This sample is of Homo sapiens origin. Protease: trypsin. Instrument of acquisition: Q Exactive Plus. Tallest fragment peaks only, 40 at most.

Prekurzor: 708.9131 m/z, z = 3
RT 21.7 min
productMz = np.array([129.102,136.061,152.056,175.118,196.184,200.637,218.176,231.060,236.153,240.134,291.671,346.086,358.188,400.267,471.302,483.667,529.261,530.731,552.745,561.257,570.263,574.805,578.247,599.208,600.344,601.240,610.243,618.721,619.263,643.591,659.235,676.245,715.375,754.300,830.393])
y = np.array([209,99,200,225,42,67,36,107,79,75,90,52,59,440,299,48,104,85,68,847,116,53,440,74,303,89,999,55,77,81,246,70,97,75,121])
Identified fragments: y_1+ (175.118) | y_3++ (200.637) | y_4++ (236.153) | b_2-NH3+ (240.134) | y_5-H2O++ (291.671) | internal DDD (346.086) | y_6++ (358.188) | y_3+ (400.267) | y_4+ (471.302) | y_9++ (530.731) | y_5+ (600.344) | prec-H3PO4+++ (676.245) | y_6+ (715.375) | y_7+ (830.393)
Leading candidate: KQDS(ph)S(ph)DEDDDDDEAPKR (strong, 90%)
Modified residues: phosphorylation on S4 and phosphorylation on S5
Molecular formula: C75H119N23O45P2
Precursor error: -1.5 ppm
Matched intensity: 34%
Bonds covered: 7 of 16
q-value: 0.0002
From protein: Chromodomain-helicase-DNA-binding protein 2 (CHD2, O14647)
Protein positions: 204-220
Taxon: Homo sapiens
Precursor neutral mass: 2123.717 Da